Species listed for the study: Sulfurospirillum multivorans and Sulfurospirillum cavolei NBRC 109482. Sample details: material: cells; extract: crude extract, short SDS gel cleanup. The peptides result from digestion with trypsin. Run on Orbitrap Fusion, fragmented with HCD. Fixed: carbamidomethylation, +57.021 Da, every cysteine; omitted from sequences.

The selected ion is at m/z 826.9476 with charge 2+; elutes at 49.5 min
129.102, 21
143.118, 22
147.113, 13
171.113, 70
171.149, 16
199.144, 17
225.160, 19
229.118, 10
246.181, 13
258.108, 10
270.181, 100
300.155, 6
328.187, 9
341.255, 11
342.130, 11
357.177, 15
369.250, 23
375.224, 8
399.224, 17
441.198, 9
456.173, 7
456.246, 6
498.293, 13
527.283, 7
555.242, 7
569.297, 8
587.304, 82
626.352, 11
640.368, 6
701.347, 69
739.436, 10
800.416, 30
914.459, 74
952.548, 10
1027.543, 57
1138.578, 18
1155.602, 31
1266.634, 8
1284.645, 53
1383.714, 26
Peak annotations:
- 147.113: y1
- 246.181: y2
- 375.224: y3
- 587.304: y5
- 701.347: y6
- 800.416: y7
- 914.459: y8
- 1027.543: y9
- 1155.602: y10
- 1284.645: y11
- 1383.714: y12
- 171.113: b2
- 270.181: b3
- 369.250: b4
- 498.293: b5
- 626.352: b6
- 739.436: b7
- 952.548: b9
- 129.102: y1-H2O
- 569.297: y5-H2O
- 1138.578: y10-NH3
- 1266.634: y11-H2O
- 143.118: a2
- 341.255: a4
- 171.149: internal VV-CO
- 199.144: internal VV
- 229.118: internal VE
- 258.108: internal EQ
- 328.187: internal VVE
- 342.130: internal PDE
- 357.177: internal VEQ
- 441.198: internal PDEV
- 456.173: internal NPDE
- 456.246: internal VVEQ
Best hit: AVVVEQLNVNPDEVK [confident, 99%]
Modifications: none
Calculated monoisotopic mass: 1651.8781 Da
Precursor mass error: +1.5 ppm
Cleavages seen: 12 of 14
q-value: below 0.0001
Protein's organism: Sulfurospirillum multivorans